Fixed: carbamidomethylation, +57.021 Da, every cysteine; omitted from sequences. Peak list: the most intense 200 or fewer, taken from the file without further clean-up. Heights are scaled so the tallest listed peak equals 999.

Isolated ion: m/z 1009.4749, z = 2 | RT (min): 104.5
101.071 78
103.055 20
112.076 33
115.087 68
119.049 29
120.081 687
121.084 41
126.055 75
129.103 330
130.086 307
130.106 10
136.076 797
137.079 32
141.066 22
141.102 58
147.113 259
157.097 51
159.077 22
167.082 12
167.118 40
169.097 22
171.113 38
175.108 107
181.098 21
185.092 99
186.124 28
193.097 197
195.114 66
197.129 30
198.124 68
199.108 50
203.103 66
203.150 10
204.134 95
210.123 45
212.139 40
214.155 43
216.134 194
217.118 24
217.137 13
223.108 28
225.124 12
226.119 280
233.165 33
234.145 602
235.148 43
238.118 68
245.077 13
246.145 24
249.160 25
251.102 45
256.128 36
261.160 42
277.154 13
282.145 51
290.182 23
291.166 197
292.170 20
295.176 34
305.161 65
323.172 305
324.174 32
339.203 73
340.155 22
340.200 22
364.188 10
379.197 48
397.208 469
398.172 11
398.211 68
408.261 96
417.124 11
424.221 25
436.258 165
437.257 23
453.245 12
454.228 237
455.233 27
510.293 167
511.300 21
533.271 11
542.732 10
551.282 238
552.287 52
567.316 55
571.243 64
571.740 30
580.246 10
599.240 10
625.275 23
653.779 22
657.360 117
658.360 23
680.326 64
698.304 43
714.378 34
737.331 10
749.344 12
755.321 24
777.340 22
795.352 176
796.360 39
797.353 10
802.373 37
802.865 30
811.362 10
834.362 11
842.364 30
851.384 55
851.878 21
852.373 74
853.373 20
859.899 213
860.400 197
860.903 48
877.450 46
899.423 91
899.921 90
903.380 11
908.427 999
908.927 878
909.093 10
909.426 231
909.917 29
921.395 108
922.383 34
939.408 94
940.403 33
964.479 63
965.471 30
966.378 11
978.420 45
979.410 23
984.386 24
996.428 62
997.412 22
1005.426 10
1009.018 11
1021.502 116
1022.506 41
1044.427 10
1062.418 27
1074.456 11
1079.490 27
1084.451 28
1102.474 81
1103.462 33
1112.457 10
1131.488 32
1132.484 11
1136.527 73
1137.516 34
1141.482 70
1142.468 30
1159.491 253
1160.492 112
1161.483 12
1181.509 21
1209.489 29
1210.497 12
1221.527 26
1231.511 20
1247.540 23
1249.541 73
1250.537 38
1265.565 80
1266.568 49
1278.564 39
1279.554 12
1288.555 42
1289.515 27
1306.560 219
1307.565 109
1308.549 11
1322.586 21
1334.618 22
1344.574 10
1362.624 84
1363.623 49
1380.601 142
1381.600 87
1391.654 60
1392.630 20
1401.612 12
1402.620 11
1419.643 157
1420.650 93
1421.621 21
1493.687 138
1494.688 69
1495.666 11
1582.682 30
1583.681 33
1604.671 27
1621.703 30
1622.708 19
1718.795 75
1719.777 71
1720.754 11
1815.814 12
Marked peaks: none made
Peptide call: unknown

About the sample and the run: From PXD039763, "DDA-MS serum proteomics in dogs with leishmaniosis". Derived from Canis lupus familiaris. Experimental condition: material: serum; extract: SCX elution 100 mM NH4HCO3. For digestion, trypsin was used. Data were collected on Q Exactive.